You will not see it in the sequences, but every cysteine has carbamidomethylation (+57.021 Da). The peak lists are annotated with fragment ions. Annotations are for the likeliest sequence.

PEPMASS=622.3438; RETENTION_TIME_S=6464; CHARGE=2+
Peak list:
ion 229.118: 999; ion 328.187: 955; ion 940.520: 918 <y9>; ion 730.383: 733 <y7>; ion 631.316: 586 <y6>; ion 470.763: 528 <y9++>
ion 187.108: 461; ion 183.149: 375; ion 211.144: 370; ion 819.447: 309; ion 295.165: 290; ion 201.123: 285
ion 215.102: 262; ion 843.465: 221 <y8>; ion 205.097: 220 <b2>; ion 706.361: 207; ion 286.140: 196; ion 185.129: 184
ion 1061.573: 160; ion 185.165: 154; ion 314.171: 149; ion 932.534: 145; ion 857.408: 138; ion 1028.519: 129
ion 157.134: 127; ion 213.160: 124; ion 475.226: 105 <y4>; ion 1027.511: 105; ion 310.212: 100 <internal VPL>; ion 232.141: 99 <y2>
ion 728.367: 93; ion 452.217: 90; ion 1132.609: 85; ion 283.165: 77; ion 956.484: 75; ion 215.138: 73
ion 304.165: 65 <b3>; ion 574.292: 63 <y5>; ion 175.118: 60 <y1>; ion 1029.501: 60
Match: FGVPLVGVNEGR
Estimated confidence: high, 99%
Modified residues: none | Matched intensity: 36% | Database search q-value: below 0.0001 | Protein: NAD kinase (nadK, O67055) | Location: 72-83 | Precursor neutral mass: 1242.673 Da

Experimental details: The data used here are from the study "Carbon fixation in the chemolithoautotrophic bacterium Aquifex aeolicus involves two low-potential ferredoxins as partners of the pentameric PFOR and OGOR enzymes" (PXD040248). Organism(s): Aquifex aeolicus. Experimental condition: strain: VF5; material: cells; medium: SME mineral medium with thiosulfate under H2/CO2; time: late exponential phase; extract: total protein extract (5% SDS), S-Trap digestion. The peptides come from proteins digested with trypsin. The instrument in this experiment was Q Exactive; ions were fragmented by HCD.